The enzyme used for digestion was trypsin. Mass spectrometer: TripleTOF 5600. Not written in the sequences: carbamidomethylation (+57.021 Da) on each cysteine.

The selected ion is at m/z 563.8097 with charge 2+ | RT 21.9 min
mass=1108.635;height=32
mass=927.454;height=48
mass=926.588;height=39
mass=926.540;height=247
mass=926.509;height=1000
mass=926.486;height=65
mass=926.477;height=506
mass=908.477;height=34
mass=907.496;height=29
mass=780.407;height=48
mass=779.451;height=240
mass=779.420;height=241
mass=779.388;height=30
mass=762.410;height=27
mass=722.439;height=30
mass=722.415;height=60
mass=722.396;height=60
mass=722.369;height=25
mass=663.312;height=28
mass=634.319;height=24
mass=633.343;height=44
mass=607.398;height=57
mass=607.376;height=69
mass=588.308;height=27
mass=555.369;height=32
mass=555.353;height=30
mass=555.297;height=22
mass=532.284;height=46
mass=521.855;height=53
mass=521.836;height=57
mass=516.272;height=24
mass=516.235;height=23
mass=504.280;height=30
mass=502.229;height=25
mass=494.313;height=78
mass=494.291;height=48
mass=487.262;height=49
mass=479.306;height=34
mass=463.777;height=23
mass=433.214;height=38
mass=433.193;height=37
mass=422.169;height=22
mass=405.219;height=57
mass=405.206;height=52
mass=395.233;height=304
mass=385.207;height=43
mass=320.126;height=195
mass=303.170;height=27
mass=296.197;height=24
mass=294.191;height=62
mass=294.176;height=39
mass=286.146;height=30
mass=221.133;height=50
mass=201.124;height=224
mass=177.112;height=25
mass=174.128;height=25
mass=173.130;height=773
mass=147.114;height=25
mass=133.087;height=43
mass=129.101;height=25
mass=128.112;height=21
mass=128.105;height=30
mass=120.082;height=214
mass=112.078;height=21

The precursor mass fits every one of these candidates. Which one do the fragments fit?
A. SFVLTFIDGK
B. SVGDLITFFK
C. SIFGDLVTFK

Option C: SIFGDLVTFK.

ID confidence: 0.99
Peaks accounted for: y8 926.509; a2 173.130; y3 395.233; y7 779.420; b2 201.124; immonium F 120.082; internal FGD 320.126; y5 607.376; y6 722.415; b4 405.219; y4 494.291; internal GDLV 385.207; y2 294.176; y8-H2O 908.477; y7-NH3 762.410; y1 147.114; b5-H2O 502.229; y1-H2O 129.101; parent-NH3^2+ 555.297